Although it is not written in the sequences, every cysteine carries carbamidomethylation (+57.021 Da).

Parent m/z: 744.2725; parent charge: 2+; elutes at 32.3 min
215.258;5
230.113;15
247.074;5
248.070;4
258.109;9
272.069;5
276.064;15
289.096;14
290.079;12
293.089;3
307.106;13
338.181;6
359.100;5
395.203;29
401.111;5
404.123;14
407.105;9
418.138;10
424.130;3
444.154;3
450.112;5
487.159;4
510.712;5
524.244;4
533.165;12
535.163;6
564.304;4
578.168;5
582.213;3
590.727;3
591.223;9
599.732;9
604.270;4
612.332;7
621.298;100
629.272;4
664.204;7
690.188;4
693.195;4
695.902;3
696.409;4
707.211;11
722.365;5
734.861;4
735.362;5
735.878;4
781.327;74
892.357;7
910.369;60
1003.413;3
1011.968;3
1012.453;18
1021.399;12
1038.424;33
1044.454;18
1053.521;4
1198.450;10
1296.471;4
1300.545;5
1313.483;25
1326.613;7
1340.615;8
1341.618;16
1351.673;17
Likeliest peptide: [+43.0058]-MDCQECPEGYR
Assignment confidence: 99%
Other contenders: none
Modified residues: carbamylation on the N-terminus | Intensity explained: 71% | Bonds covered: 9 of 10 | Protein match: Filamin-A (FLNA, P21333) | Precursor neutral mass: 1486.530 Da
Peaks accounted for: [(230.113, "QE-CO internal"), (248.070, "DC-CO internal"), (258.109, "QE internal"), (272.069, "b2-H2O+"), (276.064, "DC internal"), (289.096, "CQ internal"), (290.079, "b2+"), (338.181, "y2+"), (395.203, "y3+"), (404.123, "DCQ internal"), (418.138, "CQE internal"), (444.154, "CPEG internal"), (450.112, "b3+"), (510.712, "y8-H2O++"), (524.244, "y4+"), (533.165, "DCQE internal"), (578.168, "b4+"), (590.727, "y9-H2O++"), (591.223, "y9-NH3++"), (599.732, "y9++"), (604.270, "y5-NH3+"), (621.298, "y5+"), (690.188, "b5-NH3+"), (707.211, "b5+"), (781.327, "y6+"), (892.357, "y7-H2O+"), (910.369, "y7+"), (1021.399, "y8-NH3+"), (1038.424, "y8+"), (1198.450, "y9+"), (1313.483, "y10+")]

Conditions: Species sampled: Homo sapiens. Sample details: strain: BT-474; material: cultured breast cancer cells; extract: full proteome, hydrophilic strong anion exchange fractionation; fraction: 18. The peptides result from digestion with trypsin. Fragmentation used: HCD.